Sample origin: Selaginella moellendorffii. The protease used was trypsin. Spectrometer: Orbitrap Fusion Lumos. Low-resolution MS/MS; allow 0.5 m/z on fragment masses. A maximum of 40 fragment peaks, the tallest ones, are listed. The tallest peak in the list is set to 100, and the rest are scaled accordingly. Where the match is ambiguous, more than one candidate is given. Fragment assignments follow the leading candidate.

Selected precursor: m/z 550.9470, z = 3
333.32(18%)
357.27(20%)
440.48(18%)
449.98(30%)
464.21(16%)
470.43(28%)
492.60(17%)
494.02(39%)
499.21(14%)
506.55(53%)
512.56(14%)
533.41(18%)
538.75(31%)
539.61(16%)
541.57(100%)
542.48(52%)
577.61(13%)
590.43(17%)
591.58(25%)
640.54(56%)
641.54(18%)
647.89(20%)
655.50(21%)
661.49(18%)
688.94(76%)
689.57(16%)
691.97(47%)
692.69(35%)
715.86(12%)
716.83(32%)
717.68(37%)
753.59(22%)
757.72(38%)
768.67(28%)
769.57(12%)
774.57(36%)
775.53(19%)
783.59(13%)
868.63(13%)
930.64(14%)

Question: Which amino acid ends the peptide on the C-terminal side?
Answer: H (histidine).

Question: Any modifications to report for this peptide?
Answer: No, none.

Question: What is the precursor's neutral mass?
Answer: 1649.819 Da = 3 × (m/z − 1.00728).

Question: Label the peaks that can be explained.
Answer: y10+++ at 333.32, y4+ at 357.27, b8++ at 449.98, y5+ at 470.43, y10++ at 499.21, b9++ at 506.55, y6+ at 541.57, b11++ at 591.58, y7+ at 640.54, y7+ iso1 at 641.54, b12++ at 647.89, b6+ at 655.50, y8+ at 753.59, y15++ at 757.72, b7+ at 783.59, y9+ at 868.63

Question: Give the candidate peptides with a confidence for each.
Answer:
* HMGLTDKDIVALSGGH | very high, 99%

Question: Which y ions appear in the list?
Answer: y4, y5, y6, y7, y8, y9, y10 and y15.

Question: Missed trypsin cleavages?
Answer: The chain stayed uncut after K7, which makes 1.